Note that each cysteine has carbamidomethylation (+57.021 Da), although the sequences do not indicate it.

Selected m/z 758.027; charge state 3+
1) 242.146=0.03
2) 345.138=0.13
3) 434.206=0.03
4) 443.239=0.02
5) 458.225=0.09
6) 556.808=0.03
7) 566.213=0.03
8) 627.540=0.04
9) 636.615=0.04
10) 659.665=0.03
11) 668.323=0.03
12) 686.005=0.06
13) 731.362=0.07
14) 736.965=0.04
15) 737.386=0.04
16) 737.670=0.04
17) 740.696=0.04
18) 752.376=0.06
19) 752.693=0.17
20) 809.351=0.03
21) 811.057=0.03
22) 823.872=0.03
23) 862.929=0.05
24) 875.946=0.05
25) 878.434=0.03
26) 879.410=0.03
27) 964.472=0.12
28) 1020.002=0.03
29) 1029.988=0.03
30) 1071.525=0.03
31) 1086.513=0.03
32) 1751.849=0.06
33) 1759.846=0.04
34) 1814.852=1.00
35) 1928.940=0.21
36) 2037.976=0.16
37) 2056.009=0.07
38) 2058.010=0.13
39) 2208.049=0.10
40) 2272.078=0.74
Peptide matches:
1. TDQIGM(+15.99)FCFTGLKPEQVER (favoured)
What each peak is: 345.138 (b3) | 443.239 (y7(2+)) | 458.225 (b4) | 686.005 (y17(3+)) | 809.351 (b7) | 879.410 (y14(2+)) | 964.472 (y16(2+)) | 1020.002 (y17-17(2+)) | 1814.852 (y15) | 2037.976 (y17-18) | 2056.009 (y17) | 2272.078 (precursor)

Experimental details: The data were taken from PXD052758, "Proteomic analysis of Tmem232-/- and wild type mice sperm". Biological source: Mus musculus. Experimental condition: material: sperm from caudal epididymis; time: 8 weeks old; multiplexed genotypes: Tmem232 knockout and wild type. Proteins were digested with trypsin. The peptides were measured on timsTOF Pro. The peak lists were processed by MaxQuant, which moves fragments of known charge to their 1+ m/z.